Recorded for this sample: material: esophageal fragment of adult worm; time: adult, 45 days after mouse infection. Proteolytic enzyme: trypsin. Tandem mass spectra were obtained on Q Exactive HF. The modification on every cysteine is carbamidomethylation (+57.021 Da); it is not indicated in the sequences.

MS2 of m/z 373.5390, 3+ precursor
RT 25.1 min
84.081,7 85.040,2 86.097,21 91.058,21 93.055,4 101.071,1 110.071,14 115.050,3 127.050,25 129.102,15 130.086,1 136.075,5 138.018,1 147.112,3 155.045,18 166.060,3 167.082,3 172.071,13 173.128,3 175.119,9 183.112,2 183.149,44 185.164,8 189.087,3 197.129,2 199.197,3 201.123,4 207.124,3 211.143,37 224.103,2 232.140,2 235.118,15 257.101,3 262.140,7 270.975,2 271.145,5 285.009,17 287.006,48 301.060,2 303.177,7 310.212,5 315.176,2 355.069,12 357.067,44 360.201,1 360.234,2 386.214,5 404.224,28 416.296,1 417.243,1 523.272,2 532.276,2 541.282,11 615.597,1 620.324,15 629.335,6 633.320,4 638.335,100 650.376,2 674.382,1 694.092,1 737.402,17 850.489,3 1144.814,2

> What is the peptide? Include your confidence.
GNPIVPHTAGR
Match confidence: confident, 99%

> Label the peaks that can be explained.
86.097 -> immonium L/I | 110.071 -> immonium H | 155.045 -> b2-NH3 | 172.071 -> b2 | 175.119 -> y1 | 183.149 -> internal-PI-CO | 197.129 -> internal-VP | 207.124 -> internal-PH-CO | 211.143 -> internal-PI | 232.140 -> y2 | 235.118 -> internal-PH | 262.140 -> y5-H2O++ | 271.145 -> y5++ | 303.177 -> y3 | 310.212 -> internal-PIV | 360.201 -> y7-H2O++ | 386.214 -> y4-H2O | 404.224 -> y4 | 523.272 -> y5-H2O | 541.282 -> y5 | 620.324 -> y6-H2O | 638.335 -> y6 | 737.402 -> y7 | 850.489 -> y8

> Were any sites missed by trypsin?
None present.